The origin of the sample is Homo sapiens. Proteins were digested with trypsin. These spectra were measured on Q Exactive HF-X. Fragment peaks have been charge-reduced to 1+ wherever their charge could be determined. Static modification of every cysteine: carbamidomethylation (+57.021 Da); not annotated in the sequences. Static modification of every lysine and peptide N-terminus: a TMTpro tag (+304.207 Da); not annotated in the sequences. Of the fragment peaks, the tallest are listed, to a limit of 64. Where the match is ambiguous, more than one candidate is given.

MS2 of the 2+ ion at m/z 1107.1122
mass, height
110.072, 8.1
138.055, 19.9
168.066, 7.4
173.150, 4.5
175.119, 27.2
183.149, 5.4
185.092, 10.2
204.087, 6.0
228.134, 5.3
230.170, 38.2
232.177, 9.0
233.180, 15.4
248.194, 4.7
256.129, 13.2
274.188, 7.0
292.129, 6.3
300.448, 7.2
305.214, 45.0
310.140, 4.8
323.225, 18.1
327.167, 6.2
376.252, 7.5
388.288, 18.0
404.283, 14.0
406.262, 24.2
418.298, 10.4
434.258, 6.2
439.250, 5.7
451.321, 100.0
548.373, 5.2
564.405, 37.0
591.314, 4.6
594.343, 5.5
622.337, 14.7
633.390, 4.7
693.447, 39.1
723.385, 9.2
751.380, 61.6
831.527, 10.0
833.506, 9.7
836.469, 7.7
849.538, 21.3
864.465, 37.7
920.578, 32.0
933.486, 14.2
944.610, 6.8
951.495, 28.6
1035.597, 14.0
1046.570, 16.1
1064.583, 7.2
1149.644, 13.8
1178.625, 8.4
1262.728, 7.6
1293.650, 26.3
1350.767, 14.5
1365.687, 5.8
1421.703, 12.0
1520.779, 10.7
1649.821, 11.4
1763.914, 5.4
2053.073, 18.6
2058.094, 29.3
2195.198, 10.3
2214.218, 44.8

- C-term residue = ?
  K (lysine).

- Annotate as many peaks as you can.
  - 451.32: y1 +K
- 564.41: y2 +L
- 693.45: y3 +E
- 849.54: y5 +GV
- 920.58: y6 +A
- 1035.60: y7 +D
- 1149.64: y8 +N
- 1262.73: y9 +L
- 406.26: b1 +T
- 622.34: b3 +SE
- 751.38: b4 +E
- 864.47: b5 +I
- 951.50: b6 +S
- 1064.58: b7 +L
- 1178.63: b8 +N
- 1293.65: b9 +D
- 1421.70: b11 +AG
- 1520.78: b12 +V
- 1649.82: b13 +E
- 831.53: y5-H2O
- 933.49: b6-H2O
- 1046.57: b7-H2O
- 594.34: a3
- 723.39: a4
- 836.47: a5
- 228.13: int. LN
- 305.21: intact tag

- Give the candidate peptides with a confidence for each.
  {"TSEEISLNDAGVELK": 0.99}

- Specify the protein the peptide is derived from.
  Golgin subfamily B member 1 (GOLGB1, Q14789), residues 648 to 662.

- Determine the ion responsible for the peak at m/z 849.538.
  m/z 849.538 is assigned as y5, that is, the last 5 residues (GVELK), charge 1+.

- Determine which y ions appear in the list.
  y1, y2, y3, y5, y6, y7, y8 and y9.